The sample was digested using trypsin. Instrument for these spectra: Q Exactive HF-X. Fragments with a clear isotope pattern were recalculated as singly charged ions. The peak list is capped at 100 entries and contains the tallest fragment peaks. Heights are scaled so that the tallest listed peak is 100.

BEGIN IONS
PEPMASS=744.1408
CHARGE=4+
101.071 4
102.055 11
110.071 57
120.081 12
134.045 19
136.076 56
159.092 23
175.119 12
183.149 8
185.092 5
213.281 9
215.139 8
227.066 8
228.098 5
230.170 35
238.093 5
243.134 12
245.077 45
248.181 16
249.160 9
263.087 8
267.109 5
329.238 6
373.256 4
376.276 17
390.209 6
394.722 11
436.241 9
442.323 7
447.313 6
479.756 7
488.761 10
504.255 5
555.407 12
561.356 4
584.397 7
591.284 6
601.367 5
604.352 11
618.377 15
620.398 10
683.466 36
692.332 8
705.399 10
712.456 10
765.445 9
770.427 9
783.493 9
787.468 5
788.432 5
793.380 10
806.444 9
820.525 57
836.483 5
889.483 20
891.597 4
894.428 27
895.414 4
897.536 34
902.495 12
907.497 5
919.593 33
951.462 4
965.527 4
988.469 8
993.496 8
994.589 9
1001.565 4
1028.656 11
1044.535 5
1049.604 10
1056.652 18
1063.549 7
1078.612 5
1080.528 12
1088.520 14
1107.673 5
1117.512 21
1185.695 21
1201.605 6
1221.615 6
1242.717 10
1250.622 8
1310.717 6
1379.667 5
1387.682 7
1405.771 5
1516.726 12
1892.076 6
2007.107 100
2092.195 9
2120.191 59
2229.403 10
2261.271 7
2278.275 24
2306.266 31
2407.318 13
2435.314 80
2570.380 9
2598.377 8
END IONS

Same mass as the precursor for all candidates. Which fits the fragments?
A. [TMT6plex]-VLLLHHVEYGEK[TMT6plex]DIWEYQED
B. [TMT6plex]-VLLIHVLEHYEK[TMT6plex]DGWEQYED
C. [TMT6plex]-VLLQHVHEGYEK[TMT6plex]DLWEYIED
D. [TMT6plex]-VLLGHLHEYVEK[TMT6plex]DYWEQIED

[TMT6plex]-VLLQHVHEGYEK[TMT6plex]DLWEYIED, option C.

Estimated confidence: 99%
Peak assignments: b13 at 2007.107 | b16 at 2435.314 | b14 at 2120.191 | imm H at 110.071 | b5 at 820.525 | imm Y at 136.076 | y2-H2O at 245.077 | b4 at 683.466 | intact tag at 230.170 | b6 at 919.593 | b15 at 2306.266 | a15 at 2278.275 | imm W at 159.092 | b8 at 1185.695 | y1 at 134.045 | b7 at 1056.652 | a16 at 2407.318 | int(IE) at 243.134 | b3 at 555.407 | imm E at 102.055 | a7 at 1028.656 | b9 at 1242.717 | a14 at 2092.195 | a17 at 2570.380 | b17 at 2598.377 | y2 at 263.087 | int(IE-CO) at 215.139 | b2 at 442.323 | b12 at 1892.076 | b1 at 329.238 | b10 at 1405.771 | int(HE) at 267.109 | a6 at 891.597 | imm Q at 101.071